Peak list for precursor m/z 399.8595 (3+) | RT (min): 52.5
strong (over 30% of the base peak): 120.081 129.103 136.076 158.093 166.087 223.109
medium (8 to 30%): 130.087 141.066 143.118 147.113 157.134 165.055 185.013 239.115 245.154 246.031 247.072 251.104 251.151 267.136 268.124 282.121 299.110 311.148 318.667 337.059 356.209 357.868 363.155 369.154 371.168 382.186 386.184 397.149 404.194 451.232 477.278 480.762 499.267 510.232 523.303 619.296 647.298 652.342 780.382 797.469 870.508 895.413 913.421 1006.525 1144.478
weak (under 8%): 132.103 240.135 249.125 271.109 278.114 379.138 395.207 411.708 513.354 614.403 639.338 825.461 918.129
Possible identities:
- NAVDGSHIHTF (high, 90%)
Mods: none
Formula: C52H76N16O17
Precursor mass error: -0.6 ppm
Source protein: Butyrophilin subfamily 3 member A1 (BTN3A1, O00481)
Protein's organism: Homo sapiens
Residues the ladder does not order: N1-V3, D4-I8
Fragment matches: {"120.081": "imm F", "158.093": "a2", "166.087": "y1", "249.125": "y2-18", "267.136": "y2", "268.124": "b3-17", "282.121": "GSH internal", "318.667": "y5-18^2", "386.184": "y3-18", "395.207": "GSHI internal", "397.149": "DGSH internal", "404.194": "y3", "499.267": "y4-18", "780.382": "y7-18", "895.413": "y8-18", "913.421": "y8"}

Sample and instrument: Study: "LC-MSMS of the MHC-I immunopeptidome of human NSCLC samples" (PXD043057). The specimen is from Homo sapiens. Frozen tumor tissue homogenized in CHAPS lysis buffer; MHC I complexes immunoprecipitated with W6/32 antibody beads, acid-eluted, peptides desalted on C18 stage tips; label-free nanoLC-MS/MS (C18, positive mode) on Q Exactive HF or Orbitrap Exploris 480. The peptides were analyzed without enzymatic digestion.